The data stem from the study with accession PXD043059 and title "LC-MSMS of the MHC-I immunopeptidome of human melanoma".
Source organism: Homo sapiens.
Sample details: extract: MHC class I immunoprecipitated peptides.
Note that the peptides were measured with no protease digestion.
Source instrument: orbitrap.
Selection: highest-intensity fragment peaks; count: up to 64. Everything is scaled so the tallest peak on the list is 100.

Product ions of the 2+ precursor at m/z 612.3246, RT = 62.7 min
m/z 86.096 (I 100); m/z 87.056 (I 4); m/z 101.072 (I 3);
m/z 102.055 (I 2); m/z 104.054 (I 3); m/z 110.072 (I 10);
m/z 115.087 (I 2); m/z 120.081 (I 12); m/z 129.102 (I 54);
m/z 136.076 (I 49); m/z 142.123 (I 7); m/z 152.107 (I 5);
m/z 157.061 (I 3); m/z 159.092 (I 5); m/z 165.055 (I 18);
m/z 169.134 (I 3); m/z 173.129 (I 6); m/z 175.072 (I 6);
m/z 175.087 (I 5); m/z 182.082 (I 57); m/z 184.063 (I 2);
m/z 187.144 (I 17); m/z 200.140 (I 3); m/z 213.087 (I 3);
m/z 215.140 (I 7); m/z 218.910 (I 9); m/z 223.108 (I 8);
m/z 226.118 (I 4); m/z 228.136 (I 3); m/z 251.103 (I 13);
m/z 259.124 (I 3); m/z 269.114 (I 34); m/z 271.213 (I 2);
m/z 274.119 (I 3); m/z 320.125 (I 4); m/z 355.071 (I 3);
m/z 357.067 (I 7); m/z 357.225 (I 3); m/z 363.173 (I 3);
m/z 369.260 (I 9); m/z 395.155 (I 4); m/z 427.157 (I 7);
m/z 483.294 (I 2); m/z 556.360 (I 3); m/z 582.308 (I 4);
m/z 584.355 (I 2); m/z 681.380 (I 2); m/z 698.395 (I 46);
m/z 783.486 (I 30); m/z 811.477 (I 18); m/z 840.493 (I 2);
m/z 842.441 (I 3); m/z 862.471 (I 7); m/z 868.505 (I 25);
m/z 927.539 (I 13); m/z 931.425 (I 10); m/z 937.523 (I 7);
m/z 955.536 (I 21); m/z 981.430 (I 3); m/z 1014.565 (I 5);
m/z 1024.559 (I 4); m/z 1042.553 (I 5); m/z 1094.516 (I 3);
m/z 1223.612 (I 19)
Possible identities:
1. SLRNLNIGSSY	99%
Formula: C52H86N16O18
Calculated monoisotopic mass: 1222.6306 Da
Mass error: +3.3 ppm
Explained intensity: 63%
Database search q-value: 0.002
Protein: Tyrosine-protein phosphatase non-receptor type 21 (PTPN21, Q16825)
Taxon: Homo sapiens
Neutral mass: 1222.635 Da
Peak labels: imm. L/I 86.096 | imm. N 87.056 | imm. Y 136.076 | SS-H2O internal 157.061 | a2 173.129 | SS internal 175.072 | y1 182.082 | NL-CO internal 200.140 | NL internal 228.136 | y2-H2O 251.103 | y2 269.114 | b3 357.225 | y4-H2O 395.155 | a5 556.360 | b5 584.355 | b6-NH3 681.380 | b6 698.395 | a7 783.486 | b7 811.477 | b8 868.505 | a9 927.539 | b9-H2O 937.523 | b9 955.536 | a10 1014.565 | b10-H2O 1024.559 | b10 1042.553